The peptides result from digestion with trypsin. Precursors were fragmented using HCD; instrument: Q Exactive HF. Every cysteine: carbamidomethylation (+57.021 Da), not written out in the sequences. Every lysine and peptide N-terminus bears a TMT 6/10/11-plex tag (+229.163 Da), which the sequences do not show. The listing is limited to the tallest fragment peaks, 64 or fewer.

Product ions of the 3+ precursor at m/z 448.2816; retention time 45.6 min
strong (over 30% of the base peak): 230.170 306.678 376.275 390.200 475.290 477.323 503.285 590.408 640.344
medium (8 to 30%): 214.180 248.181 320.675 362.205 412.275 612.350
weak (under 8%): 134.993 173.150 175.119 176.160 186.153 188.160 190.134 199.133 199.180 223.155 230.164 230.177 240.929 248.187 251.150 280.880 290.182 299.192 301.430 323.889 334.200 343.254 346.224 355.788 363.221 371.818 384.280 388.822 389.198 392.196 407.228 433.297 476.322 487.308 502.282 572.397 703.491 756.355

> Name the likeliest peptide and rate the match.
CLHILTK (0.99)

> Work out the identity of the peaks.
376.28: y1, 477.32: y2, 590.41: y3, 703.49: y4, 390.20: b1, 503.29: b2, 640.34: b3, 320.68: b3(2+), 572.40: y3-18, 362.21: a1, 475.29: a2, 612.35: a3, 223.16: LH-28 internal, 251.15: LH internal, 230.17: intact tag

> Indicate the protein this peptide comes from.
Coatomer subunit gamma-2 (Copg2, Q9QXK3), residues 44 to 50.

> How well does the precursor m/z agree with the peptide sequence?
The theoretical value, m/z 448.2809, yields a relative error of +1.6 ppm.